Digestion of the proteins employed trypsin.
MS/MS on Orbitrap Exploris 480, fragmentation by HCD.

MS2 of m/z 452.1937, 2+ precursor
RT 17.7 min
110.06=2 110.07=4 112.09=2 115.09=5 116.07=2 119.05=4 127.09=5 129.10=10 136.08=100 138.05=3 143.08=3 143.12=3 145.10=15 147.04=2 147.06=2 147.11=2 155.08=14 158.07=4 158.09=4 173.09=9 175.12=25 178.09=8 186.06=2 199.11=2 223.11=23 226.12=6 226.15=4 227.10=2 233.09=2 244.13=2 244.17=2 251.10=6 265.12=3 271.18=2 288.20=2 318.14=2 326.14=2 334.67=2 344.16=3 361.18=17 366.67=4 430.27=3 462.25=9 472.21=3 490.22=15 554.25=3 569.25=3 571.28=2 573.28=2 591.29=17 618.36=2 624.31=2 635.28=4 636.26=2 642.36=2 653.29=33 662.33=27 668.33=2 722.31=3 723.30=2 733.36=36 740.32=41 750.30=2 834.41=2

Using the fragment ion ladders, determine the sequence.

The neutral mass is 902.373 Da for the 2+ precursor at m/z 452.1937.

From the C-terminus, the y series, with water plus one proton (19.018) as its origin:
y1 175.12: +156.10 = R
y 361.18: +186.06 = maybe W, or A + D, or E + G; order not shown
y 490.22: +129.04 = E
y 653.29: +163.07 = Y
y 740.32: +87.03 = S
From the last y ion up to MH+: 163.06 = Y

That gives YSYE<186.06>R; these steps do not settle the rest.

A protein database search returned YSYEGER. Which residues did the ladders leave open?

186.06 Da is GE, whose residues add up to 186.064.
Calculated mass 902.377 Da; observed 902.373 Da.

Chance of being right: 99%
Ions assigned:
ion	m/z
immonium R-NH3	112.09
immonium Y	136.08
y1-NH3	158.09
y1	175.12
a2	223.11
b2-H2O	233.09
b2	251.10
y5-H2O^2	318.14
y3-NH3	344.16
y3	361.18
y4-H2O	472.21
y4	490.22
y5-H2O	635.28
y5-NH3	636.26
y5	653.29
y6-H2O	722.31
y6	740.32